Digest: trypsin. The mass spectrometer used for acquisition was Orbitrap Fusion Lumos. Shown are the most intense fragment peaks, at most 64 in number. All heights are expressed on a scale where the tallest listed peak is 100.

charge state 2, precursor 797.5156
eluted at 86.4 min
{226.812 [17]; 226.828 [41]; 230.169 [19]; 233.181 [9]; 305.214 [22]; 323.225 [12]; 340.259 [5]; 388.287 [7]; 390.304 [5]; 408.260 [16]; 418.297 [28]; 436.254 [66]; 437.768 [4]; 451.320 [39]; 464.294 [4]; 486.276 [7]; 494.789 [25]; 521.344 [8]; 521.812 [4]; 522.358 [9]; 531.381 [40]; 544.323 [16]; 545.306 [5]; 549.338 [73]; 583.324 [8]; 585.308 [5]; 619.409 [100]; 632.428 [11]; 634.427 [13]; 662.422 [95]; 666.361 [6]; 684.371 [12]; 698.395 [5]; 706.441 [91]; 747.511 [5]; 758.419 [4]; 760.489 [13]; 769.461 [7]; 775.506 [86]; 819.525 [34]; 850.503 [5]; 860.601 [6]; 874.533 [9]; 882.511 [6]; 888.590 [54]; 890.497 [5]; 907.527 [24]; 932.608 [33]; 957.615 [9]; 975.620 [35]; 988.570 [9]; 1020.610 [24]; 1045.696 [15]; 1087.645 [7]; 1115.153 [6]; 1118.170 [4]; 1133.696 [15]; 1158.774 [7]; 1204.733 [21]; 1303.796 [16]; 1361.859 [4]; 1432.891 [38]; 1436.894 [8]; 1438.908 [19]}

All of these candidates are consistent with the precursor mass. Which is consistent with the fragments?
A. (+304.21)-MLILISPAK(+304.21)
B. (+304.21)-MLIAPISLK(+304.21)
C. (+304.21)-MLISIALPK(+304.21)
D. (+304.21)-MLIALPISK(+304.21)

The peptide is (+304.21)-MLILISPAK(+304.21) (A). Tally of matched b and y ions: 14 for A, 7 for B, 7 for C and 7 for D.

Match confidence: 99%
Labelled peaks: y_3 (619.409); b_3 (662.422); y_4 (706.441); b_4 (775.506); b_2 (549.338); b_1 (436.254); b_5 (888.590); y_1 (451.320); b_6 (975.620); y_5 (819.525); y_6 (932.608); cleaved tag (305.214); a_1 (408.260); y_7 (1045.696); a_3 (634.427); b_6-18 (957.615); y_2 (522.358); a_2 (521.344); y_8 (1158.774); a_5 (860.601); internal LIL (340.259); a_4 (747.511)